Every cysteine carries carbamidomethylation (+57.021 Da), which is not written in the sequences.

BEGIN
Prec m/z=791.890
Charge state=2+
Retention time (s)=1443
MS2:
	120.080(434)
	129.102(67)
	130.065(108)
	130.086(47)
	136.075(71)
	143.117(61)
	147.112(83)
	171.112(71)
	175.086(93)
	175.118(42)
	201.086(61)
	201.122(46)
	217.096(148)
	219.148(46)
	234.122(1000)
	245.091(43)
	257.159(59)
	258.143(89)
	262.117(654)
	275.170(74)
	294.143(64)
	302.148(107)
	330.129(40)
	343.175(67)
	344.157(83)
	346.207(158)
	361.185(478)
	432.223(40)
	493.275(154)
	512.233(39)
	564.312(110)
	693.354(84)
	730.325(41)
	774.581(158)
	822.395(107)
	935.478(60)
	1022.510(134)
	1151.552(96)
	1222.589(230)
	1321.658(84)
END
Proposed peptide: NFVAESIEEAFAQK - 0.50 or NFVAESLEEAFAQK - 0.50
Leucine and isoleucine cannot be told apart here.
Measured neutral mass: 1581.765 Da
Marked peaks, assuming the first: 147.112 = y(1), 275.170 = y(2), 346.207 = y(3), 493.275 = y(4), 564.312 = y(5), 693.354 = y(6), 822.395 = y(7), 935.478 = y(8), 1022.510 = y(9), 1151.552 = y(10), 1222.589 = y(11), 1321.658 = y(12), 262.117 = b(2), 361.185 = b(3), 432.223 = b(4), 129.102 = y(1)-H2O, 130.086 = y(1)-NH3, 257.159 = y(2)-H2O, 258.143 = y(2)-NH3, 245.091 = b(2)-NH3, 343.175 = b(3)-H2O, 344.157 = b(3)-NH3, 234.122 = a(2), 143.117 = int(VA-CO), 171.112 = int(VA), 201.086 = int(AE), 201.122 = int(SI), 330.129 = int(EEA), 120.080 = imm. F

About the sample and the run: Proteins were cut into peptides with trypsin. MS2 spectra: HCD, acquired on Q Exactive HF.